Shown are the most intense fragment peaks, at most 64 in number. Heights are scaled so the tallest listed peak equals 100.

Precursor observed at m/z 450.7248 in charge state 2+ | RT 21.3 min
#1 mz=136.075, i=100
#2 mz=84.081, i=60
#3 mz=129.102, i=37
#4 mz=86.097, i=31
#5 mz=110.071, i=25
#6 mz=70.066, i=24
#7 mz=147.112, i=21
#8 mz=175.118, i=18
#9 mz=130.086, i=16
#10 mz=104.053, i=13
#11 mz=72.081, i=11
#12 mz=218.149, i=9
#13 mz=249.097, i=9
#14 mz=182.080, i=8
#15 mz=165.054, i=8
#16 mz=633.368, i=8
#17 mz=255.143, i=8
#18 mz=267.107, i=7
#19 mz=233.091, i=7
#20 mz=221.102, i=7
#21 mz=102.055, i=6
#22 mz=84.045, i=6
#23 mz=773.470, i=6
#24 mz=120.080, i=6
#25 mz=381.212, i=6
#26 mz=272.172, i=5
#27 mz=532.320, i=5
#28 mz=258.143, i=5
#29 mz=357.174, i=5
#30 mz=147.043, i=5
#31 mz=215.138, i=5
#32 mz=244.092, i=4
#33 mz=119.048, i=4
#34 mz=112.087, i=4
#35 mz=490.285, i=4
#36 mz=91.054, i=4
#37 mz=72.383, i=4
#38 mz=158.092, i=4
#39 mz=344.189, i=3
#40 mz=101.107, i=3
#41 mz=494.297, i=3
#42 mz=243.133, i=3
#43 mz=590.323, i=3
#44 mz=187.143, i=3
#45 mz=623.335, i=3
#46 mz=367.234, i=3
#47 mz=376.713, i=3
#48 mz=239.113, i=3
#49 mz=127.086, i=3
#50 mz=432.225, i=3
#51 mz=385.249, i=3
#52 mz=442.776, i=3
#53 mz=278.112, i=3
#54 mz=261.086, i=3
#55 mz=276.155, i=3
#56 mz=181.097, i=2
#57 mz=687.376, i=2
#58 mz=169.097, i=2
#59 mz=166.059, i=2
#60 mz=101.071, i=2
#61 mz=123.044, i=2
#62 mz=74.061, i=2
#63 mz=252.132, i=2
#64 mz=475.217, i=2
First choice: YNELYAK
Posterior probability: 99%
Other contenders: nothing close
Modified residues: none
Chemical formula: C42H61N9O13
Monoisotopic mass: 899.4389 Da
Precursor mass error: -4.3 ppm
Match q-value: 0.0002
Species: Nitrospira moscoviensis
Order not fixed by the main ion series: Y1-N2
Assignments: {"immonium E-H2O": 84.045, "immonium K-NH3": 84.081, "immonium L/I": 86.097, "immonium K": 101.107, "immonium E": 102.055, "y1-H2O+": 129.102, "y1-NH3+": 130.086, "immonium Y": 136.075, "y1+": 147.112, "y2+": 218.149, "b2-NH3+": 261.086, "b2+": 278.112, "internal NEL": 357.174, "y3+": 381.212, "y4+": 494.297, "y5+": 623.335}

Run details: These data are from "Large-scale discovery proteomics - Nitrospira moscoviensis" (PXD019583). The biological source of the sample is Nitrospira moscoviensis. The proteins were cleaved with trypsin. Acquisition was done on Q Exactive.